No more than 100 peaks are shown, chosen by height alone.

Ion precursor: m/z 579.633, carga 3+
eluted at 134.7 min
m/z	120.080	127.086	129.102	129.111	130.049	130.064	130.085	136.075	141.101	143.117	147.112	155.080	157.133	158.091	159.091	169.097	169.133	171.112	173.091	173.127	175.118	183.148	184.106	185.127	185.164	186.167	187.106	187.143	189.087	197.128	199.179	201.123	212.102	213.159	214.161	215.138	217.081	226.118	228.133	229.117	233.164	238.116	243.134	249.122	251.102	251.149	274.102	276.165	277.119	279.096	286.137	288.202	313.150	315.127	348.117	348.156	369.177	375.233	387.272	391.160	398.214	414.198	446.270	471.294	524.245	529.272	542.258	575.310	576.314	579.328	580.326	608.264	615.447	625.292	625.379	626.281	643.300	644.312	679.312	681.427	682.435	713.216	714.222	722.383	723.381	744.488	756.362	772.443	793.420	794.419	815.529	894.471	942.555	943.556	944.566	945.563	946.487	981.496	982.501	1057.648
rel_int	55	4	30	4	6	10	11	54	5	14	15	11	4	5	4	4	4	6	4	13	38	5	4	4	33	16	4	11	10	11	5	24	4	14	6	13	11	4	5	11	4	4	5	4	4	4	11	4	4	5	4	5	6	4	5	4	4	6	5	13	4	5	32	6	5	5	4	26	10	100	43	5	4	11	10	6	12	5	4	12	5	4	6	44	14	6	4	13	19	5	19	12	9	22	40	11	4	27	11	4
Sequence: QADVQTLSTAFEAVTR
Estimated confidence: 0.99
Modified residues: none; Elemental formula: C74H121N21O27; Monoisotopic mass: 1735.8741 Da; Explained intensity: 31%; Backbone bonds with an ion: 13 of 15; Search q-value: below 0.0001; Organism: Mus musculus
Assigned peaks: imm. F at 120.08 | imm. R at 129.11 | y(1)-NH3 at 158.09 | y(1) at 175.12 | y(2) at 276.17 | internal ADV at 286.14 | b(3) at 315.13 | internal AFE at 348.16 | y(3) at 375.23 | b(4) at 414.20 | y(4) at 446.27 | b(5)-H2O at 524.25 | b(5) at 542.26 | y(5) at 575.31 | y(5) isotope at 576.31 | b(6)-H2O at 625.29 | b(6)-NH3 at 626.28 | b(6) at 643.30 | y(6) at 722.38 | y(6) isotope at 723.38 | y(7) at 793.42 | y(7) isotope at 794.42 | y(8) at 894.47 | y(9) at 981.50 | y(9) isotope at 982.50

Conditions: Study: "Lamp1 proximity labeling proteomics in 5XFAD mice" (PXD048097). The sample was sourced from Mus musculus. Experimental condition: treatment: proximity labeling with Lamp1 bait. Proteins were proteolysed with trypsin. Tandem mass spectra were obtained on Q Exactive by means of HCD fragmentation.